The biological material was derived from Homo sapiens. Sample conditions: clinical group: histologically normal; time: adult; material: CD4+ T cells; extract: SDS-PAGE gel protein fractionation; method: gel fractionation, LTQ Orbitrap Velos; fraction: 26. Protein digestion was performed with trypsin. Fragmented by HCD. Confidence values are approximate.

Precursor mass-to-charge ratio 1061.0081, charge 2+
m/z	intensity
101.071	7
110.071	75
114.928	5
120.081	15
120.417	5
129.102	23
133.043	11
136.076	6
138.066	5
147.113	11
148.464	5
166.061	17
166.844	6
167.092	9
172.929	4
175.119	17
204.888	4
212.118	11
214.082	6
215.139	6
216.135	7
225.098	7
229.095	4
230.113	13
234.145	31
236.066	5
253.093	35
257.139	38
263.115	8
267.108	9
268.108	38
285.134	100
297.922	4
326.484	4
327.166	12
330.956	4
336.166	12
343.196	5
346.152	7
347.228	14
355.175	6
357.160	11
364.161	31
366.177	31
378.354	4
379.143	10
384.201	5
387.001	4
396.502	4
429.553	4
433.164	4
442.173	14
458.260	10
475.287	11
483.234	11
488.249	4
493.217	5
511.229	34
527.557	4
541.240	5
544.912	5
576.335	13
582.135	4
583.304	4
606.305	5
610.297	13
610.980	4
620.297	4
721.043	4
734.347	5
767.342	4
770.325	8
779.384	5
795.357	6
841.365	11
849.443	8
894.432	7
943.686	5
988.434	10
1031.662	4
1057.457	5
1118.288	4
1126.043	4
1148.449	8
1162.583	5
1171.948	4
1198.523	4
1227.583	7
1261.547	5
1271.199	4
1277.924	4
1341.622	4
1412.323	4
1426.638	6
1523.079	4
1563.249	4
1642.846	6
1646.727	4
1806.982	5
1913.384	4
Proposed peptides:
#1 FHPEHFVC[Carbamidomethyl]AFC[Carbamidomethyl]LTQLSK (confidence 99%)
Modifications: carbamidomethylation on C8 and carbamidomethylation on C11
Monoisotopic mass: 2119.9972 Da
Backbone bonds with an ion: 10 of 16
Protein: Leupaxin (LPXN, O60711)
Location: 348-364
Organism: Homo sapiens
Observed mass: 2120.002 Da
Stretches of unproven order: F1-H2, P3-E4, H5-F6, C8-F10, C11-L12
Annotation:
285.134: b2
110.071: imm. H
257.139: a2
511.229: b4
234.145: y2
364.161: internal-HPE
129.102: y1-18
120.081: imm. F
347.228: y3
610.297: internal-PEHFV
576.335: y5
483.234: a4
133.043: imm. C(cam)
147.113: y1
475.287: y4
379.143: internal-C[Carbamidomethyl]AF
458.260: y4-17
849.443: y7
770.325: internal-PEHFVC[Carbamidomethyl]
101.071: imm. Q
346.152: internal-HPE-18
894.432: b7
216.135: y2-18
1227.583: y10
795.357: b6
343.196: internal-LTQ
384.201: internal-HFV
493.217: b4-18
1646.727: b13